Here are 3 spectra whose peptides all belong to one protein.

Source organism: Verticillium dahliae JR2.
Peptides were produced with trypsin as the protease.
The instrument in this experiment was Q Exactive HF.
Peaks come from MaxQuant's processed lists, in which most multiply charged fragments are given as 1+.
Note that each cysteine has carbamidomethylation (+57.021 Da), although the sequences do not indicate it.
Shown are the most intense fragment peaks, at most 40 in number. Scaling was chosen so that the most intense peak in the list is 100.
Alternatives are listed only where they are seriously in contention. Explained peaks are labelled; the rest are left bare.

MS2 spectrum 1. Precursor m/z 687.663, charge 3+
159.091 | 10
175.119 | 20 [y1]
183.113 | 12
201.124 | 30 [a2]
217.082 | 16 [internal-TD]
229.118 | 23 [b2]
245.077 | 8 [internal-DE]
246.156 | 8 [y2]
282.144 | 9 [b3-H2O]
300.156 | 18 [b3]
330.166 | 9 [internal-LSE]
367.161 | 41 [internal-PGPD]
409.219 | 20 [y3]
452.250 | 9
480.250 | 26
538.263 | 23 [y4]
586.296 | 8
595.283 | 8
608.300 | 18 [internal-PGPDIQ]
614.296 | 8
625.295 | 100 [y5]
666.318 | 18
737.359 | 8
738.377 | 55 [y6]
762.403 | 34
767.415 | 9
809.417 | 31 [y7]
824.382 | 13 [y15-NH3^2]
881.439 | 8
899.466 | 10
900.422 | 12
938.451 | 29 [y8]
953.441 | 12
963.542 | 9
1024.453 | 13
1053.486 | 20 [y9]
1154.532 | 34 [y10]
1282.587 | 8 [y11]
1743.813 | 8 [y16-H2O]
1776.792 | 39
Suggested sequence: EVAPGPDIQTDEALSEYAR
Conf.: confident, 99%

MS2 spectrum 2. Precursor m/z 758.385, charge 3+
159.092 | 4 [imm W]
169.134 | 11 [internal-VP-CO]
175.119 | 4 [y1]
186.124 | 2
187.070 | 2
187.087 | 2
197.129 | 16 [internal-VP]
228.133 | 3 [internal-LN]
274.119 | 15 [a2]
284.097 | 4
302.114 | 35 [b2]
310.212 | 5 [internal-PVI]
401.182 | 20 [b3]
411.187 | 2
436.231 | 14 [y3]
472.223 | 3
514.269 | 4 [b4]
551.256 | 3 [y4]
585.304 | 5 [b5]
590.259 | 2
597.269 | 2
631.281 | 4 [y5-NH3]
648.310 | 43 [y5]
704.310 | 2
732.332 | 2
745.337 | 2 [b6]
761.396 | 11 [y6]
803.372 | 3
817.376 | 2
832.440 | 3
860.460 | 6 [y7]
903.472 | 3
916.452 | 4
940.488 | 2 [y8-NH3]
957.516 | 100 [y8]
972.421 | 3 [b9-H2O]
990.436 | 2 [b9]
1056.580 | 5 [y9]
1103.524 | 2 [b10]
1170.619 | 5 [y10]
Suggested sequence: DWVLACSSALNVPVIPDFNR
Conf.: confident, 99%

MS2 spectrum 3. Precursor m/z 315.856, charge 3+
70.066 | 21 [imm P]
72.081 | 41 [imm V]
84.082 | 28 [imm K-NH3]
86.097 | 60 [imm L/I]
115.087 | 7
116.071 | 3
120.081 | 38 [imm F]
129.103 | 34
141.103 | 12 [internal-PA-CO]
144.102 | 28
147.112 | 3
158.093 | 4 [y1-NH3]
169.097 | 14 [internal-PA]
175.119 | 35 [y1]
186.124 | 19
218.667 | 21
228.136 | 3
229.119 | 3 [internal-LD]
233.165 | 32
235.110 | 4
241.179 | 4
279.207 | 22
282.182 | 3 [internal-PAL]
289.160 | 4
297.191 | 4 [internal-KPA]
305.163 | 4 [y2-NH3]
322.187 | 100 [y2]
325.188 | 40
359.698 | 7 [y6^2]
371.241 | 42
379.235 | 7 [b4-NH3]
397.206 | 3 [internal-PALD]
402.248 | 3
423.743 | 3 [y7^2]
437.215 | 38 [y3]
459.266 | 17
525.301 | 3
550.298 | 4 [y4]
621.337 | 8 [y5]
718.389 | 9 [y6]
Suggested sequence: VKPALDFR
Conf.: confident, 99%

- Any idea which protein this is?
  Glucose-methanol-choline oxidoreductase N-terminal domain-containing protein (BJF96_g7313, A0A2J8FBV7).

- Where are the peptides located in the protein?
  DWVLACSSALNVPVIPDFNR (155-174), VKPALDFR (411-418), EVAPGPDIQTDEALSEYAR (454-472).

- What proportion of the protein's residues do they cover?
  8% of the sequence (47 out of 557 residues).